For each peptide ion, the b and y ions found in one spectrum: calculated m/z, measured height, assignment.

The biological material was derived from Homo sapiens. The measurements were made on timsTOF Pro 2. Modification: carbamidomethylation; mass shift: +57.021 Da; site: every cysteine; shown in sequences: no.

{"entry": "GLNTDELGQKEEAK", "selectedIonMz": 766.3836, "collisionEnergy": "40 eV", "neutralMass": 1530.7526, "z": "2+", "ms2": [[1385.654,46.14,"b13"],[1361.654,84.62,"y12"],[1314.617,26.93,"b12"],[1247.611,19.23,"y11"],[1185.575,8.65,"b11"],[1146.564,100.00,"y10"],[1056.532,49.05,"b10"],[1031.537,45.19,"y9"],[902.494,84.62,"y8"],[789.410,82.71,"y7"],[743.357,54.79,"b7"],[732.389,28.86,"y6"],[630.273,60.60,"b6"],[604.330,58.64,"y5"],[501.230,52.88,"b5"],[476.235,76.90,"y4"],[386.203,60.60,"b4"],[285.156,57.71,"b3"],[218.150,38.45,"y2"]]}

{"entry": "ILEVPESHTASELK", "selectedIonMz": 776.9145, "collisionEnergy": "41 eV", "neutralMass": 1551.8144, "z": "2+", "ms2": [[1326.654,19.45,"y12"],[1293.632,13.89,"b12"],[1197.611,31.25,"y11"],[1164.589,27.08,"b11"],[1098.543,100.00,"y10"],[872.447,59.03,"y8"],[785.415,40.97,"y7"],[768.414,32.64,"b7"],[648.356,46.53,"y6"],[552.339,55.57,"b5"],[455.286,58.35,"b4"],[356.218,68.07,"b3"],[227.175,47.92,"b2"]]}

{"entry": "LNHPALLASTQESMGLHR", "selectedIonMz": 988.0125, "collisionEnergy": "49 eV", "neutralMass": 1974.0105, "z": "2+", "ms2": [[1513.779,40.92,"y14"],[1442.742,39.77,"y13"],[1329.658,31.81,"y12"],[1216.574,76.12,"y11"],[1145.537,81.84,"y10"],[1058.505,43.19,"y9"],[957.457,22.73,"y8"],[917.520,10.23,"b9"],[830.488,42.04,"b8"],[759.451,59.08,"b7"],[646.367,69.34,"b6"],[613.324,100.00,"y5"],[533.283,89.79,"b5"],[365.193,89.79,"b3"]]}

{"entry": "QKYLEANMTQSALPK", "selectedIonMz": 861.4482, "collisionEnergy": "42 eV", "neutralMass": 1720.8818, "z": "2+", "ms2": [[1478.731,27.27,"b13"],[1465.736,45.46,"y13"],[1302.672,61.62,"y12"],[1294.610,40.41,"b11"],[1189.588,20.20,"y11"],[1079.519,9.09,"b9"],[1060.546,73.73,"y10"],[989.508,70.70,"y9"],[875.466,73.73,"y8"],[847.431,43.43,"b7"],[744.425,44.43,"y7"],[733.388,51.51,"b6"],[662.351,100.00,"b5"],[643.377,83.84,"y6"],[533.308,48.49,"b4"],[420.224,86.87,"b3"],[357.250,39.40,"y3"],[244.166,92.92,"y2"]]}

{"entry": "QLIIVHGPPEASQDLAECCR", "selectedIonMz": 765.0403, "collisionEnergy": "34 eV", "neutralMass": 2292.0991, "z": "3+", "ms2": [[1485.770,23.80,"b14"],[1370.743,47.61,"b13"],[1209.499,25.17,"y10"],[1155.652,22.45,"b11"],[1138.462,25.85,"y9"],[1084.615,34.01,"b10"],[1083.028,28.56,"y19++"],[1051.430,83.01,"y8"],[1026.485,62.60,"y18++"],[979.986,33.33,"b18++"],[969.943,66.65,"y17++"],[923.371,48.97,"y7"],[913.401,51.71,"y16++"],[863.867,52.39,"y15++"],[858.520,63.28,"b8"],[835.449,31.98,"b16++"],[808.344,53.76,"y6"],[799.930,28.56,"b15++"],[795.338,46.95,"y14++"],[766.827,66.65,"y13++"],[761.467,38.09,"b7"],[743.388,57.81,"b14++"],[695.260,100.00,"y5"],[685.875,12.93,"b13++"],[669.774,65.97,"y11++"],[624.223,98.63,"y4"],[621.846,55.08,"b12++"],[605.253,51.03,"y10++"],[578.330,6.12,"b11++"],[569.734,79.59,"y9++"],[542.811,51.03,"b10++"],[526.218,60.55,"y8++"],[495.180,44.21,"y3"],[468.318,61.23,"b4"],[462.189,51.03,"y7++"],[404.676,6.12,"y6++"],[355.234,68.70,"b3"]]}

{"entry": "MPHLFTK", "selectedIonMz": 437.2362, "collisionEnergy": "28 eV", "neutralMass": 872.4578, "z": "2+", "ms2": [[742.425,57.81,"y6"],[727.360,35.16,"b6"],[645.372,100.00,"y5"],[626.312,66.41,"b5"],[508.313,58.59,"y4"],[479.243,63.28,"b4"],[395.229,96.09,"y3"],[366.159,84.38,"b3"]]}

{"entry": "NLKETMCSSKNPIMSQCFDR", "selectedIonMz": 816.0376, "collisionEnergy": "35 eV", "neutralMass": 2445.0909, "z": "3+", "ms2": [[1179.550,37.72,"b10"],[1153.513,81.59,"y9"],[1136.497,38.60,"b19++"],[1051.455,35.96,"b9"],[1045.942,65.77,"y17++"],[1005.449,72.80,"b17++"],[943.376,55.27,"y7"],[812.336,59.67,"y6"],[752.368,81.59,"b13++"],[725.304,74.56,"y5"],[647.300,65.77,"b11++"],[634.282,100.00,"y10++"],[590.278,48.24,"b10++"]]}